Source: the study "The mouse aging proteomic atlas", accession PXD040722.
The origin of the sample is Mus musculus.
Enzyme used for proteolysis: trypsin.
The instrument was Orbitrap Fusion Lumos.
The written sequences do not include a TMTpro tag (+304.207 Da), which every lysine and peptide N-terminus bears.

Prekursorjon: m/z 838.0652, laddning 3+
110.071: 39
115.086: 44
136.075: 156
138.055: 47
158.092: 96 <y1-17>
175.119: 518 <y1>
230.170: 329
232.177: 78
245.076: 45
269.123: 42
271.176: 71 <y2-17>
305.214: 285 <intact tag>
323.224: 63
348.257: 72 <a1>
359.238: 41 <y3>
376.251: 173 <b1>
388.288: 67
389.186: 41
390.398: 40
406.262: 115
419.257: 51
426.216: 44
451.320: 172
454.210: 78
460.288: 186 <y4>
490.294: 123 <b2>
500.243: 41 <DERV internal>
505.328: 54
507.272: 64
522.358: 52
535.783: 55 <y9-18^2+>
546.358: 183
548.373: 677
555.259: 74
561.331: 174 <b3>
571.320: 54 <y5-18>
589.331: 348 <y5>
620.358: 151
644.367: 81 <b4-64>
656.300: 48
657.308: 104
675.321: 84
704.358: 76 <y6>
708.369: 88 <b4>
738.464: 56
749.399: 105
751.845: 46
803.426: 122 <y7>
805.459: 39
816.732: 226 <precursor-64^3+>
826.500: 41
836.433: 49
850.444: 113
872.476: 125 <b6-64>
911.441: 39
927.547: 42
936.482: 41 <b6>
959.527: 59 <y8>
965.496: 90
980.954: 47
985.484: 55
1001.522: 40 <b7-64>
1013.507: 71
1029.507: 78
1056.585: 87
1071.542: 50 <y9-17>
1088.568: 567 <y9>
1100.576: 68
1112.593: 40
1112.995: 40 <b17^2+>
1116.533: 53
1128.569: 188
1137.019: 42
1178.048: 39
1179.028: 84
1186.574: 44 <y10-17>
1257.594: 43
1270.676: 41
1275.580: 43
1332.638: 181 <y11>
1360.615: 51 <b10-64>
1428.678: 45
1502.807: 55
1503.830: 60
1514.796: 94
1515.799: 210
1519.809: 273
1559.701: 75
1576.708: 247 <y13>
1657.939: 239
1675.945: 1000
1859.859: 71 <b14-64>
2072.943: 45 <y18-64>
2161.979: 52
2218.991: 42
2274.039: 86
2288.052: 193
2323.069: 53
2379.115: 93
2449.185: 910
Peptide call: ANAM[+15.9949]LDEDEDERVDETALR
Probability correct: 99%
Molecular formula: C95[13C]7H167N27[15N]2O42S | Matched intensity: 35% | Protein match: Ubiquitin-associated domain-containing protein 1 (Ubac1, Q8VDI7) | Taxon: Mus musculus | Residues the ladder does not order: L5-D6, E7-D8, E9-D10